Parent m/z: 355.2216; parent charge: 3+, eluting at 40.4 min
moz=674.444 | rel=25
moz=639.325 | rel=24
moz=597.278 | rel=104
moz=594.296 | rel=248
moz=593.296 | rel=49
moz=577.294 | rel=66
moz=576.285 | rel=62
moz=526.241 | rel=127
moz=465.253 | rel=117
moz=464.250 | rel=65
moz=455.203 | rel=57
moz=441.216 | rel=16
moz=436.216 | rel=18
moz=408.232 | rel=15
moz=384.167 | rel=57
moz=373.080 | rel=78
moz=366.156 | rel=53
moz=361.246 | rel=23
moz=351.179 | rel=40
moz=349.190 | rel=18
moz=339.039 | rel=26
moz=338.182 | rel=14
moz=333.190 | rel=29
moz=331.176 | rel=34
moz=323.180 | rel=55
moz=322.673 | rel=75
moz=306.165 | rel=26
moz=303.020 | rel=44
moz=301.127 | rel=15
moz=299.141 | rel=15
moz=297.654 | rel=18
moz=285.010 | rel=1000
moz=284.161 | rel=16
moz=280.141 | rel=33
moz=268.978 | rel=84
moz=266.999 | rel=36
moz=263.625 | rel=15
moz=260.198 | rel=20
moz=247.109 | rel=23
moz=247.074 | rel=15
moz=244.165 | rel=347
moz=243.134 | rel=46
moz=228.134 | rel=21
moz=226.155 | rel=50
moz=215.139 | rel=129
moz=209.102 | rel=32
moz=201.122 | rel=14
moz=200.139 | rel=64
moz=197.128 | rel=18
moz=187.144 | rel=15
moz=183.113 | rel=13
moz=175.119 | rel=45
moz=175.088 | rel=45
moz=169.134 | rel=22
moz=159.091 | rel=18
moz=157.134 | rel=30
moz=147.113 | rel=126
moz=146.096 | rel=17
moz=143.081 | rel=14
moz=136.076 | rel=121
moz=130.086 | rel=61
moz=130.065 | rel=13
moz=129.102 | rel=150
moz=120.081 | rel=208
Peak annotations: 120.081 [imm(F)], 129.102 [y(1)-H2O+], 147.113 [y(1)+], 130.086 [y(1)-NH3+], 674.444 [y(6)+], 361.246 [y(3)+], 260.198 [y(2)+]
Ranking:
1. FNKLSLTLK: 90%
Modifications: none; Molecular formula: C50H86N12O13; Calculated monoisotopic mass: 1062.6437 Da; Explained intensity: 14%; Cleavages seen: 4 of 8; Neutral mass: 1062.643 Da; Order not fixed by the main ion series: F1-K3, L4-L6

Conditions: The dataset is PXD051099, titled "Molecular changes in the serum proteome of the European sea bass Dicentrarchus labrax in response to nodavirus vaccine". The sample analysed here came from Dicentrarchus labrax. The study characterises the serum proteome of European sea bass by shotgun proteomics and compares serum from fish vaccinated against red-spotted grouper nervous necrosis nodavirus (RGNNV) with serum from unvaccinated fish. Sample details: material: blood serum. Peptides were produced with trypsin as the protease. The experiment used Orbitrap Exploris 480 as its mass spectrometer.